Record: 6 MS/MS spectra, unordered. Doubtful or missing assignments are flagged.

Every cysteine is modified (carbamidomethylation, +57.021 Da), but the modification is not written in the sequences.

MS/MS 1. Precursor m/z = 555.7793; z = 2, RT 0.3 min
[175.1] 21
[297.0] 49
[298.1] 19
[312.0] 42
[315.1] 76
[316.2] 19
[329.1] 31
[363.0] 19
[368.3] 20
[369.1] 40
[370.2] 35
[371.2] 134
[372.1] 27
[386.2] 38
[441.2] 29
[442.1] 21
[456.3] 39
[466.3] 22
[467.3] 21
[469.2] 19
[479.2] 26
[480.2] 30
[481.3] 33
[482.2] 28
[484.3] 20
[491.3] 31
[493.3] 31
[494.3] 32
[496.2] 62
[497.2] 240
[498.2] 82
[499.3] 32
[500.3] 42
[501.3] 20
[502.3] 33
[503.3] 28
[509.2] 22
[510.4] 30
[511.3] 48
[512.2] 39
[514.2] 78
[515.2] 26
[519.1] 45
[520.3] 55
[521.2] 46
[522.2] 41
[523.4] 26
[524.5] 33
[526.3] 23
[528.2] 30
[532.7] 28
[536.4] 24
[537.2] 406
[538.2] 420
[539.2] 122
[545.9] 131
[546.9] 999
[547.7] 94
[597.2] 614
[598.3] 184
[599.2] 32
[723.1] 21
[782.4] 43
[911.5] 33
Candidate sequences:
1. QAEGQPEPVR, confident, 99%
Annotation:
[175.1] 21 <y1>
[297.0] 49 <?>
[298.1] 19 <?>
[312.0] 42 <b3-NH3>
[315.1] 76 <?>
[316.2] 19 <?>
[329.1] 31 <b3>
[363.0] 19 <?>
[368.3] 20 <?>
[369.1] 40 <b4-NH3>
[370.2] 35 <?>
[371.2] 134 <y3>
[372.1] 27 <y3 M+1>
[386.2] 38 <b4>
[441.2] 29 <?>
[442.1] 21 <?>
[456.3] 39 <?>
[466.3] 22 <?>
[467.3] 21 <?>
[469.2] 19 <?>
[479.2] 26 <?>
[480.2] 30 <?>
[481.3] 33 <?>
[482.2] 28 <?>
[484.3] 20 <?>
[491.3] 31 <?>
[493.3] 31 <?>
[494.3] 32 <?>
[496.2] 62 <b5-H2O>
[497.2] 240 <b5-NH3>
[498.2] 82 <b5-NH3 M+1>
[499.3] 32 <?>
[500.3] 42 <y4>
[501.3] 20 <?>
[502.3] 33 <?>
[503.3] 28 <?>
[509.2] 22 <?>
[510.4] 30 <?>
[511.3] 48 <?>
[512.2] 39 <?>
[514.2] 78 <b5>
[515.2] 26 <b5 M+1>
[519.1] 45 <?>
[520.3] 55 <?>
[521.2] 46 <?>
[522.2] 41 <?>
[523.4] 26 <?>
[524.5] 33 <?>
[526.3] 23 <?>
[528.2] 30 <?>
[532.7] 28 <?>
[536.4] 24 <?>
[537.2] 406 <?>
[538.2] 420 <?>
[539.2] 122 <?>
[545.9] 131 <?>
[546.9] 999 <precursor-H2O^2>
[547.7] 94 <?>
[597.2] 614 <y5>
[598.3] 184 <y5 M+1>
[599.2] 32 <?>
[723.1] 21 <?>
[782.4] 43 <y7>
[911.5] 33 <y8>

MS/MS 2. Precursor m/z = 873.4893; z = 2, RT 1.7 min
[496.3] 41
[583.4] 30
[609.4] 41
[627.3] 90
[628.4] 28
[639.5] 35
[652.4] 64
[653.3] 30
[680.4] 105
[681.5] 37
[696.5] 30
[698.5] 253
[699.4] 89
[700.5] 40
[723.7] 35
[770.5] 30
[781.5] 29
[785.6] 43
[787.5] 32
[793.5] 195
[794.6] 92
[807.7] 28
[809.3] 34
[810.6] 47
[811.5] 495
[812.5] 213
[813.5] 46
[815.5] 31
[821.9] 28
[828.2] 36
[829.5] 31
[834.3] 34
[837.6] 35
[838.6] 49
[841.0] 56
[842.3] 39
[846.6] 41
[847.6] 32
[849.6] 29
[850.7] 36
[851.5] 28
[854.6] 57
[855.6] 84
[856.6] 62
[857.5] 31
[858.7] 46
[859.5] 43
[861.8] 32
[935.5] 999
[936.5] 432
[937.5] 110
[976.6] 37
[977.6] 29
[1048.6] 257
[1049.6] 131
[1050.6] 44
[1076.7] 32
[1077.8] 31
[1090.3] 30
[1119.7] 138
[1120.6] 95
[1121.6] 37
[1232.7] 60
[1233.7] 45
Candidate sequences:
1. DALTLLAIPSVYLSNR, tentative, 45%
2. DALTILAIPSVYLSNR, tentative, 45%
The I/L forms fit the peaks equally well.
Annotation (top candidate):
[496.3] 41 <b5-H2O>
[583.4] 30 <?>
[609.4] 41 <b6-H2O>
[627.3] 90 <b6>
[628.4] 28 <b6 M+1>
[639.5] 35 <?>
[652.4] 64 <y5>
[653.3] 30 <y5 M+1>
[680.4] 105 <b7-H2O>
[681.5] 37 <b7-H2O M+1>
[696.5] 30 <?>
[698.5] 253 <b7>
[699.4] 89 <b7 M+1>
[700.5] 40 <?>
[723.7] 35 <?>
[770.5] 30 <?>
[781.5] 29 <?>
[785.6] 43 <?>
[787.5] 32 <?>
[793.5] 195 <b8-H2O>
[794.6] 92 <b8-H2O M+1>
[807.7] 28 <?>
[809.3] 34 <?>
[810.6] 47 <?>
[811.5] 495 <b8>
[812.5] 213 <b8 M+1>
[813.5] 46 <?>
[815.5] 31 <?>
[821.9] 28 <?>
[828.2] 36 <?>
[829.5] 31 <?>
[834.3] 34 <?>
[837.6] 35 <?>
[838.6] 49 <y7>
[841.0] 56 <?>
[842.3] 39 <?>
[846.6] 41 <?>
[847.6] 32 <?>
[849.6] 29 <?>
[850.7] 36 <?>
[851.5] 28 <?>
[854.6] 57 <?>
[855.6] 84 <?>
[856.6] 62 <?>
[857.5] 31 <?>
[858.7] 46 <?>
[859.5] 43 <?>
[861.8] 32 <?>
[935.5] 999 <y8>
[936.5] 432 <y8 M+1>
[937.5] 110 <?>
[976.6] 37 <?>
[977.6] 29 <?>
[1048.6] 257 <y9>
[1049.6] 131 <y9 M+1>
[1050.6] 44 <?>
[1076.7] 32 <b11-H2O>
[1077.8] 31 <?>
[1090.3] 30 <?>
[1119.7] 138 <y10>
[1120.6] 95 <y10 M+1>
[1121.6] 37 <?>
[1232.7] 60 <y11>
[1233.7] 45 <y11 M+1>

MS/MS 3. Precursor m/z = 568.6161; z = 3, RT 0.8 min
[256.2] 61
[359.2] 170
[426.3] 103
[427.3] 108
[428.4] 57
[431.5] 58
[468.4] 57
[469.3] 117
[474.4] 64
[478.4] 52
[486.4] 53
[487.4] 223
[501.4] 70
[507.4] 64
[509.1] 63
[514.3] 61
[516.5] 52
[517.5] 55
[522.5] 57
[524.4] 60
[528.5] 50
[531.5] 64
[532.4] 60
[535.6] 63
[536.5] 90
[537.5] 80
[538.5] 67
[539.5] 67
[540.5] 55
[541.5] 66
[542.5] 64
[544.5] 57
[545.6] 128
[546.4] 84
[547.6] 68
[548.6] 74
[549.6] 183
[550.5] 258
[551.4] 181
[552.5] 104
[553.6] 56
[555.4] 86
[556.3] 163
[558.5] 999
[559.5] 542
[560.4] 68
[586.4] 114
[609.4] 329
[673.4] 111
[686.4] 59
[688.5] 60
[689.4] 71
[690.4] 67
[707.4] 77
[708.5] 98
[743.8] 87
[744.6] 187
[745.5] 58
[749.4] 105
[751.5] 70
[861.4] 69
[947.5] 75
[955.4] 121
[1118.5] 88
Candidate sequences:
1. ALGPEPM[Oxidation]ATAYVQPSR, fairly confident, 90%
Annotation:
[256.2] 61 <?>
[359.2] 170 <y3>
[426.3] 103 <?>
[427.3] 108 <?>
[428.4] 57 <?>
[431.5] 58 <?>
[468.4] 57 <b5>
[469.3] 117 <y4-H2O or b10-H2O^2>
[474.4] 64 <?>
[478.4] 52 <b10^2>
[486.4] 53 <?>
[487.4] 223 <y4>
[501.4] 70 <?>
[507.4] 64 <?>
[509.1] 63 <?>
[514.3] 61 <?>
[516.5] 52 <?>
[517.5] 55 <?>
[522.5] 57 <?>
[524.4] 60 <?>
[528.5] 50 <?>
[531.5] 64 <?>
[532.4] 60 <?>
[535.6] 63 <?>
[536.5] 90 <?>
[537.5] 80 <?>
[538.5] 67 <?>
[539.5] 67 <?>
[540.5] 55 <?>
[541.5] 66 <?>
[542.5] 64 <?>
[544.5] 57 <?>
[545.6] 128 <?>
[546.4] 84 <?>
[547.6] 68 <?>
[548.6] 74 <?>
[549.6] 183 <?>
[550.5] 258 <?>
[551.4] 181 <?>
[552.5] 104 <?>
[553.6] 56 <?>
[555.4] 86 <?>
[556.3] 163 <?>
[558.5] 999 <?>
[559.5] 542 <?>
[560.4] 68 <?>
[586.4] 114 <y5>
[609.4] 329 <b12^2>
[673.4] 111 <b13^2>
[686.4] 59 <?>
[688.5] 60 <?>
[689.4] 71 <?>
[690.4] 67 <?>
[707.4] 77 <?>
[708.5] 98 <?>
[743.8] 87 <?>
[744.6] 187 <?>
[745.5] 58 <?>
[749.4] 105 <y6>
[751.5] 70 <?>
[861.4] 69 <?>
[947.5] 75 <?>
[955.4] 121 <b10>
[1118.5] 88 <b11>

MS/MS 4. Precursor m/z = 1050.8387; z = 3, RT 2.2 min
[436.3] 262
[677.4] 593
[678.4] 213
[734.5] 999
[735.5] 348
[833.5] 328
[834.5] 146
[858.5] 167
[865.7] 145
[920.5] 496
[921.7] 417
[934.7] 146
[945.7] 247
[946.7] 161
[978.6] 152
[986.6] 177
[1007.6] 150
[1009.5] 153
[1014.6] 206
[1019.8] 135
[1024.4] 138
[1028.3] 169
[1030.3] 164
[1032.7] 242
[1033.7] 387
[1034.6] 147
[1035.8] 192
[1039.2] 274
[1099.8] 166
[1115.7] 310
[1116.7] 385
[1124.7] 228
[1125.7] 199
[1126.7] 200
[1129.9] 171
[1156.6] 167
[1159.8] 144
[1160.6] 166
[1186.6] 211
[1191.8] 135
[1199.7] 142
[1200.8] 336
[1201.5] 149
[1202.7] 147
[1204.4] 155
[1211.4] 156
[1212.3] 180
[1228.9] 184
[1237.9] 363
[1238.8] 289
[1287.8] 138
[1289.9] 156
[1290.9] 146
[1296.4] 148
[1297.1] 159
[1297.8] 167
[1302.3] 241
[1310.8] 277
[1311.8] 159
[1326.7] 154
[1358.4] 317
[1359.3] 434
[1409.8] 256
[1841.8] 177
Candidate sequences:
1. SLLNQNGDGYGGSLTYAIGEGYSVGGAITTSK, fairly confident, 90%
Annotation:
[436.3] 262 <y4>
[677.4] 593 <y7>
[678.4] 213 <y7 M+1>
[734.5] 999 <y8>
[735.5] 348 <y8 M+1>
[833.5] 328 <y9>
[834.5] 146 <y9 M+1>
[858.5] 167 <?>
[865.7] 145 <?>
[920.5] 496 <y10>
[921.7] 417 <?>
[934.7] 146 <?>
[945.7] 247 <?>
[946.7] 161 <?>
[978.6] 152 <?>
[986.6] 177 <?>
[1007.6] 150 <y21-H2O^2>
[1009.5] 153 <?>
[1014.6] 206 <?>
[1019.8] 135 <?>
[1024.4] 138 <?>
[1028.3] 169 <?>
[1030.3] 164 <?>
[1032.7] 242 <?>
[1033.7] 387 <?>
[1034.6] 147 <?>
[1035.8] 192 <?>
[1039.2] 274 <?>
[1099.8] 166 <?>
[1115.7] 310 <?>
[1116.7] 385 <?>
[1124.7] 228 <?>
[1125.7] 199 <?>
[1126.7] 200 <y23^2>
[1129.9] 171 <?>
[1156.6] 167 <?>
[1159.8] 144 <b23^2>
[1160.6] 166 <?>
[1186.6] 211 <?>
[1191.8] 135 <?>
[1199.7] 142 <?>
[1200.8] 336 <?>
[1201.5] 149 <?>
[1202.7] 147 <?>
[1204.4] 155 <?>
[1211.4] 156 <?>
[1212.3] 180 <?>
[1228.9] 184 <?>
[1237.9] 363 <b25^2>
[1238.8] 289 <?>
[1287.8] 138 <?>
[1289.9] 156 <?>
[1290.9] 146 <?>
[1296.4] 148 <?>
[1297.1] 159 <?>
[1297.8] 167 <?>
[1302.3] 241 <?>
[1310.8] 277 <?>
[1311.8] 159 <?>
[1326.7] 154 <y14>
[1358.4] 317 <b28^2>
[1359.3] 434 <?>
[1409.8] 256 <?>
[1841.8] 177 <?>

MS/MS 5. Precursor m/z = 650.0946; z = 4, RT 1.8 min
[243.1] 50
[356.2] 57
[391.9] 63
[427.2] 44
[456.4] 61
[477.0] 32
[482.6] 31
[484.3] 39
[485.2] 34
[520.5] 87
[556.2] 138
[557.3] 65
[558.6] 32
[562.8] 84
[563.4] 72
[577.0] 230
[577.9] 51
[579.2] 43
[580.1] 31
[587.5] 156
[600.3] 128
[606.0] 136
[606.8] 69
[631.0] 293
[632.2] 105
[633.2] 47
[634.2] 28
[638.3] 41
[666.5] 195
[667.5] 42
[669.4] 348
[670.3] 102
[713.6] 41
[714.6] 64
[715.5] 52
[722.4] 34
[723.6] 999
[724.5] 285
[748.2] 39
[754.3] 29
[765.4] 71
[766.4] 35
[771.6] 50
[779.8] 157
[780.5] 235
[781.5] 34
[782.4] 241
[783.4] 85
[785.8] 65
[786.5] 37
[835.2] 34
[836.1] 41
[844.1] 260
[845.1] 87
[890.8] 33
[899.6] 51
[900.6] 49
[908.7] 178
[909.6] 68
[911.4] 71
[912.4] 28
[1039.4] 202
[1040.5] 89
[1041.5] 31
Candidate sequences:
1. NQLAELIEQINASGYGLTLGVHTR, confident, 99%
Annotation:
[243.1] 50 <b2>
[356.2] 57 <b3>
[391.9] 63 <?>
[427.2] 44 <b4>
[456.4] 61 <?>
[477.0] 32 <?>
[482.6] 31 <?>
[484.3] 39 <?>
[485.2] 34 <?>
[520.5] 87 <y15^3 or b9^2>
[556.2] 138 <b5>
[557.3] 65 <b5 M+1>
[558.6] 32 <?>
[562.8] 84 <?>
[563.4] 72 <?>
[577.0] 230 <b10^2>
[577.9] 51 <?>
[579.2] 43 <?>
[580.1] 31 <?>
[587.5] 156 <y11^2>
[600.3] 128 <?>
[606.0] 136 <y17^3>
[606.8] 69 <?>
[631.0] 293 <y12^2>
[632.2] 105 <?>
[633.2] 47 <?>
[634.2] 28 <?>
[638.3] 41 <?>
[666.5] 195 <y13^2>
[667.5] 42 <?>
[669.4] 348 <b12^2 or b6>
[670.3] 102 <?>
[713.6] 41 <?>
[714.6] 64 <?>
[715.5] 52 <?>
[722.4] 34 <?>
[723.6] 999 <y14^2>
[724.5] 285 <?>
[748.2] 39 <?>
[754.3] 29 <?>
[765.4] 71 <?>
[766.4] 35 <?>
[771.6] 50 <?>
[779.8] 157 <y15^2 or y22-H2O^3>
[780.5] 235 <?>
[781.5] 34 <?>
[782.4] 241 <b7>
[783.4] 85 <y7>
[785.8] 65 <?>
[786.5] 37 <?>
[835.2] 34 <?>
[836.1] 41 <?>
[844.1] 260 <y16^2>
[845.1] 87 <?>
[890.8] 33 <?>
[899.6] 51 <?>
[900.6] 49 <?>
[908.7] 178 <y17^2>
[909.6] 68 <?>
[911.4] 71 <b8>
[912.4] 28 <b8 M+1>
[1039.4] 202 <b9>
[1040.5] 89 <b9 M+1>
[1041.5] 31 <?>

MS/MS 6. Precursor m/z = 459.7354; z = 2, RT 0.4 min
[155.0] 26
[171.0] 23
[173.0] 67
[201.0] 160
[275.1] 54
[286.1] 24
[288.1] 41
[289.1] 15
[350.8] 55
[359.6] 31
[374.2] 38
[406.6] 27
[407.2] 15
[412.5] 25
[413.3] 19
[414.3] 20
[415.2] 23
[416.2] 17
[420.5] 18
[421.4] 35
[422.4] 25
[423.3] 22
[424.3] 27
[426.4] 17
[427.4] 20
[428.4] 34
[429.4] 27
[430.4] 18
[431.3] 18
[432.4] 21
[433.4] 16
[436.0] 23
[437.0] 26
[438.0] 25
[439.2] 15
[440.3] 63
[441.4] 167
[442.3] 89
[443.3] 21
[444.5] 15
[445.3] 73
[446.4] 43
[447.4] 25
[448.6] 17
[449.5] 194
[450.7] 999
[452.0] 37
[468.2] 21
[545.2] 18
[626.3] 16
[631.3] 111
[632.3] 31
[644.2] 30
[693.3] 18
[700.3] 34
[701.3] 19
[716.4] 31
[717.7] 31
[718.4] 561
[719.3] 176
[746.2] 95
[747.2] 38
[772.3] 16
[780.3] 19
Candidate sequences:
1. AESWAVGAK, confident, 99%
Annotation:
[155.0] 26 <?>
[171.0] 23 <?>
[173.0] 67 <a2>
[201.0] 160 <b2>
[275.1] 54 <y3>
[286.1] 24 <?>
[288.1] 41 <b3>
[289.1] 15 <?>
[350.8] 55 <?>
[359.6] 31 <?>
[374.2] 38 <y4>
[406.6] 27 <?>
[407.2] 15 <?>
[412.5] 25 <?>
[413.3] 19 <?>
[414.3] 20 <?>
[415.2] 23 <?>
[416.2] 17 <?>
[420.5] 18 <?>
[421.4] 35 <?>
[422.4] 25 <?>
[423.3] 22 <?>
[424.3] 27 <?>
[426.4] 17 <?>
[427.4] 20 <?>
[428.4] 34 <?>
[429.4] 27 <?>
[430.4] 18 <?>
[431.3] 18 <?>
[432.4] 21 <?>
[433.4] 16 <?>
[436.0] 23 <?>
[437.0] 26 <?>
[438.0] 25 <?>
[439.2] 15 <?>
[440.3] 63 <?>
[441.4] 167 <?>
[442.3] 89 <?>
[443.3] 21 <?>
[444.5] 15 <?>
[445.3] 73 <y5>
[446.4] 43 <?>
[447.4] 25 <?>
[448.6] 17 <?>
[449.5] 194 <?>
[450.7] 999 <precursor-H2O^2>
[452.0] 37 <?>
[468.2] 21 <?>
[545.2] 18 <?>
[626.3] 16 <?>
[631.3] 111 <y6>
[632.3] 31 <y6 M+1>
[644.2] 30 <b6>
[693.3] 18 <?>
[700.3] 34 <y7-H2O>
[701.3] 19 <?>
[716.4] 31 <?>
[717.7] 31 <?>
[718.4] 561 <y7>
[719.3] 176 <y7 M+1>
[746.2] 95 <?>
[747.2] 38 <?>
[772.3] 16 <?>
[780.3] 19 <?>

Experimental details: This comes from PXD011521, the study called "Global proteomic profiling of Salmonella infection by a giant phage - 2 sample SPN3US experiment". Enzyme used for proteolysis: trypsin. Acquisition was done on LTQ Orbitrap Velos. Expect fragment mass errors of up to 0.5 m/z.